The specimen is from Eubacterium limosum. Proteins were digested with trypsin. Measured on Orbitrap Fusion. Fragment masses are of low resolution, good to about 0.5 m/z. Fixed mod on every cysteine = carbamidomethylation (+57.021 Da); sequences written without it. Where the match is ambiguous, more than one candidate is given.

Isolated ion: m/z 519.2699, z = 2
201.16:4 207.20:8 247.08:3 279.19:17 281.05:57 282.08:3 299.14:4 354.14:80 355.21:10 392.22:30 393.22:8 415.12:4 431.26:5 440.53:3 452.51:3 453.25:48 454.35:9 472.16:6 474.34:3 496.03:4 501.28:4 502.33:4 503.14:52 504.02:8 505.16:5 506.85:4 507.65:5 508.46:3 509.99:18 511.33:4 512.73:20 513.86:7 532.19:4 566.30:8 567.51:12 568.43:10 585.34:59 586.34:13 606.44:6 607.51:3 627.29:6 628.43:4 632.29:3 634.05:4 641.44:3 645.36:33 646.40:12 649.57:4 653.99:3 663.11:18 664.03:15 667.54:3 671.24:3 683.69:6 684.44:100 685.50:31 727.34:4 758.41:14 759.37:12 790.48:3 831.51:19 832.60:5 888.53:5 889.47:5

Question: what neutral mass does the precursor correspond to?
Taking the proton mass 1.00728 off the m/z and then multiplying by 2 gives 1036.525 Da.

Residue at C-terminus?
Methionine, M.

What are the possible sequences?
TLEQIVFGM
Chance of being right: 99%

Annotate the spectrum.
207.20	y2
354.14	y3
453.25	y4
566.30	y5
585.34	b5
684.44	b6
831.51	b7
888.53	b8
355.21	y3 M+1
454.35	y4 M+1
586.34	b5 M+1
685.50	b6 M+1
832.60	b7 M+1

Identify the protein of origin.
GP-PDE domain-containing protein (B2M23_05760, A0AAC9QSY7), residues 613 to 621; number of other genes with the same peptide: 2.